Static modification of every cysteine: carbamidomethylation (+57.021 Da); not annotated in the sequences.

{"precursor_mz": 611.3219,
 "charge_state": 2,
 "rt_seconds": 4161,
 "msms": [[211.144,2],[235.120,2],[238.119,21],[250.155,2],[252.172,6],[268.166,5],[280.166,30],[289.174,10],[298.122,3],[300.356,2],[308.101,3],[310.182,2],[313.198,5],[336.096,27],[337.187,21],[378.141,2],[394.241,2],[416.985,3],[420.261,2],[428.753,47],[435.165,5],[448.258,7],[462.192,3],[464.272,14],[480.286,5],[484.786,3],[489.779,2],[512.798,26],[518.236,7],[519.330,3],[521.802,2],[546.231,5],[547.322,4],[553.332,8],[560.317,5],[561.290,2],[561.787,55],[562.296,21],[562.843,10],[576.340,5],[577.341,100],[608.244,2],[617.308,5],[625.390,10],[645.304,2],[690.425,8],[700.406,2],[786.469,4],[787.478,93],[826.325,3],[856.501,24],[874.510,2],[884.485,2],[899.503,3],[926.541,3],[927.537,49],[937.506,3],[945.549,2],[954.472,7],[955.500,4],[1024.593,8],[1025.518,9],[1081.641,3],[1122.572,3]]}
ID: VPAS(+79.97)PLPGLER(+6.02) [very strong]
Molecular formula: C45[13C]6H87N14O18P
Calculated monoisotopic mass: 1220.6262 Da
Intensity explained: 78%
Backbone bonds with an ion: 8 of 10
From protein: Serine/threonine-protein kinase MARK2 (MARK2, Q7KZI7)
Residues: 453-463
Taxon: Homo sapiens
Labelled peaks:
- y5, 577.34
- y7, 787.48
- y10^2, 561.79
- y9-H3PO4, 927.54
- y8-H3PO4^2, 428.75
- y5-H2O^2, 280.17
- int PAS(+79.97), 336.10
- y10-H3PO4^2, 512.80
- y8-H3PO4, 856.50
- b4-H3PO4, 337.19
- y9-H3PO4^2, 464.27
- y5^2, 289.17
- y9, 1025.52
- y10-H3PO4, 1024.59
- y6, 690.43
- y8, 954.47
- int PAS(+79.97)PL, 546.23
- a6, 617.31
- y5-NH3, 560.32
- b3, 268.17
- y4, 480.29
- b4, 435.17
- b6-H3PO4, 547.32
- y10, 1122.57
- b6, 645.30
- y7^2, 394.24
- y2, 310.18
- int S(+79.97)PL, 378.14
- int PL, 211.14
- b3-H2O, 250.16

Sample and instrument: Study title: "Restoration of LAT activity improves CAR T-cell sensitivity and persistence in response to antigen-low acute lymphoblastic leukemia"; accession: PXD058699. Sample species: Homo sapiens. Conditions of this sample: strain: Jurkat (CD22BBz CAR clone) co-incubated with NALM6; material: cells; time: 15 min co-incubation; extract: phosphopeptides (TiO2 and Fe-NTA enrichment); fraction: high pH fraction 6. Digestion of the proteins employed trypsin. Fragmentation: HCD; instrument: Q Exactive HF-X.